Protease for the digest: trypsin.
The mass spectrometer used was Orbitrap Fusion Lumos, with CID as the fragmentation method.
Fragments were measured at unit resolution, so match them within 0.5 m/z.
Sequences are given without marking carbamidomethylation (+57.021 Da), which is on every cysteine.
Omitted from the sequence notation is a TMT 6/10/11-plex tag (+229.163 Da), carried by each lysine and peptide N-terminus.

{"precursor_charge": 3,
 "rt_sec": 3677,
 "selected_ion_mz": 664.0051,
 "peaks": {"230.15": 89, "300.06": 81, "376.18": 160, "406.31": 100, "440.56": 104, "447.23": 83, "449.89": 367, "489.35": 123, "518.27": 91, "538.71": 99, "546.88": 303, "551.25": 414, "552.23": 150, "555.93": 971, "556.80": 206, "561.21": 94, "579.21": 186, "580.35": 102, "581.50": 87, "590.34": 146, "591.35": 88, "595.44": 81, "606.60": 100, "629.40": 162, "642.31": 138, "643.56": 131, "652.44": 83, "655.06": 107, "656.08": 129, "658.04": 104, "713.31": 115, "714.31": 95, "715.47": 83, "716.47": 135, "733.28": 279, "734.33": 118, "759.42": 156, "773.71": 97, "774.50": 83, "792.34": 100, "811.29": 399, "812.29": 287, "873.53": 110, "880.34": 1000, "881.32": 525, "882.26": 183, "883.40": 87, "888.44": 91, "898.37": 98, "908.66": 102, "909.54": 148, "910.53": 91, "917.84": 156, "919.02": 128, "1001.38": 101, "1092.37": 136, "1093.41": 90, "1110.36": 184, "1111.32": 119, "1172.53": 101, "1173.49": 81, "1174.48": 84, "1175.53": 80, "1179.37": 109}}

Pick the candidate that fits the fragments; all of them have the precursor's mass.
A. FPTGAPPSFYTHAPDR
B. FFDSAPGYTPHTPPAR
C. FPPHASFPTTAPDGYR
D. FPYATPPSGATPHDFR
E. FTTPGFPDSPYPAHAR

Option E: FTTPGFPDSPYPAHAR. The matched b and y ions number 4 for A, 3 for B, 8 for C, 3 for D and 16 for E.

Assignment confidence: 99%
Peak assignments: 811.29 [y7] | 406.31 [y7++] | 898.37 [y8] | 449.89 [y8++] | 1110.36 [y10] | 555.93 [y10++] | 629.40 [y11++] | 579.21 [b3] | 733.28 [b5] | 880.34 [b6] | 546.88 [b8++] | 590.34 [b9++] | 908.66 [b15++] | 561.21 [b3-H2O] | 551.25 [y5 or a3] | 1092.37 [b8 or y10-H2O] | 734.33 [b5 13C] | 881.32 [b6 13C] | 1111.32 [y10 13C]